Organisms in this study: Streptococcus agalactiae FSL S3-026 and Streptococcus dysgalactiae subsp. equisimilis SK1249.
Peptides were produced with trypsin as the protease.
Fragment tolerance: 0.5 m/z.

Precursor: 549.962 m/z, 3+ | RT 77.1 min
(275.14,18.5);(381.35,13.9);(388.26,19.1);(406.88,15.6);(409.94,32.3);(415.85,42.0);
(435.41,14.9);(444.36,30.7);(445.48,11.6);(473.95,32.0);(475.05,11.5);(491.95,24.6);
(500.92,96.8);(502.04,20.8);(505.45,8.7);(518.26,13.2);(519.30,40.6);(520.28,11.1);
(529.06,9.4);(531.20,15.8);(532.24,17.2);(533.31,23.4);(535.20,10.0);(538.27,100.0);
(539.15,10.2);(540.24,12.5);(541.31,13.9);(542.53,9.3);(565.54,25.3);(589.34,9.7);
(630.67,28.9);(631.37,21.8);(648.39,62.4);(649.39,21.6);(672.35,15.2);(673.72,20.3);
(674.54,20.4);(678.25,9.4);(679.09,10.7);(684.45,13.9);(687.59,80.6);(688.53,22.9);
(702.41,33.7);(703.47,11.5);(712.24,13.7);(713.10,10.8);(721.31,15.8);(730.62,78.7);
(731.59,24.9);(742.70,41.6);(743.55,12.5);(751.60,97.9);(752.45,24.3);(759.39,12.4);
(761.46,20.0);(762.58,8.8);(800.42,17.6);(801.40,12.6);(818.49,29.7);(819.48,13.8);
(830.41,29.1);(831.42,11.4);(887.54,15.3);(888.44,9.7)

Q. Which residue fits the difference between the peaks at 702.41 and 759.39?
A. The interval measures 56.98 and matches glycine (G), residue mass 57.02.

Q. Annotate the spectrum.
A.
y2+ +QK 275.14
y3+ +I 388.26
y4+ +M 519.30
y5+ +E 648.39
y6+ +L 761.46
y7+ +G 818.49
y7++ 409.94
y9++ +GA 473.95
y14++ 730.62
b5+ 518.26
b6+ +A 589.34
b7+ +L 702.41
b8+ +G 759.39
b9+ +A 830.41
b9++ 415.85
b10+ +G 887.54
b10++ 444.36
b11++ +L 500.92
b12++ +E 565.54
b14++ +MI 687.59
b15++ +Q 751.60
b15-H2O++ 742.70
y12++ or b13++ 630.67
y4+ isotope 520.28
y5+ isotope 649.39
b7+ isotope 703.47
y6+ isotope 762.58
y7+ isotope 819.48
b9+ isotope 831.42
b10+ isotope 888.44

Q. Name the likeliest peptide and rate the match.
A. STISEALGAGLEMIQK
Match probability: 99%

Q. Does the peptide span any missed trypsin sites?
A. It has none.

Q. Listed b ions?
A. b5, b6, b7, b8, b9, b10, b11, b12, b14 and b15.

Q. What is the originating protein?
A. phosphoenolpyruvate--glycerone phosphotransferase (dhaL, A0AAW6XVB5, Streptococcus agalactiae), residues 97 to 112.